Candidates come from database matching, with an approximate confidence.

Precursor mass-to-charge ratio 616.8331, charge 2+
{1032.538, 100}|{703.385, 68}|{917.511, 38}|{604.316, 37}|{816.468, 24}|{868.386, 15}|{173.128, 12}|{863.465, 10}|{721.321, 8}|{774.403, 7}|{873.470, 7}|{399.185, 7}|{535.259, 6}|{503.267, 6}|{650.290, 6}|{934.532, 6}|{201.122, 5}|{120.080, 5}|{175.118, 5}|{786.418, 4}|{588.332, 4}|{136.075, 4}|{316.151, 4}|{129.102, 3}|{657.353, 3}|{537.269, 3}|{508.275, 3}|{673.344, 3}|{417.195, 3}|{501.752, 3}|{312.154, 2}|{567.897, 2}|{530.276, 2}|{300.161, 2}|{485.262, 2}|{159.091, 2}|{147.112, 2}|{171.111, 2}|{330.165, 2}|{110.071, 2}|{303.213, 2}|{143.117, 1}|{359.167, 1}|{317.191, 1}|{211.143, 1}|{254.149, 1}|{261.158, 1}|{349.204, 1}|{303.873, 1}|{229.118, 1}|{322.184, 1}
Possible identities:
  SLDTLVTWAAR 99%
Calculated monoisotopic mass: 1231.6561 Da
Matched intensity: 73%
Cleavages seen: 8 of 10
Protein match: CCAAT-binding factor domain-containing protein (PPAR00522_LOCUS20673, A0A7S0VLX7)
Neutral mass: 1231.652 Da
Stretches of unproven order: S1-L2
Peak identities: 1032.538 = y9, 703.385 = y6, 917.511 = y8, 604.316 = y5, 816.468 = y7, 173.128 = a2, 399.185 = b4-H2O, 503.267 = y4, 201.122 = b2, 175.118 = y1, 316.151 = b3, 417.195 = b4, 312.154 = LDT-H2O internal, 530.276 = b5, 300.161 = y3-NH3, 485.262 = y4-H2O, 159.091 = imm(W), 330.165 = LDT internal, 359.167 = TWA internal, 317.191 = y3, 229.118 = LD internal

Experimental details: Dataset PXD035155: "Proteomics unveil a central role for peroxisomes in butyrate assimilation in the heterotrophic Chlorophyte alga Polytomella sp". organism=Polytomella sp. SAG 198.80. Digestion protease: trypsin. MS instrument: Q Exactive HF.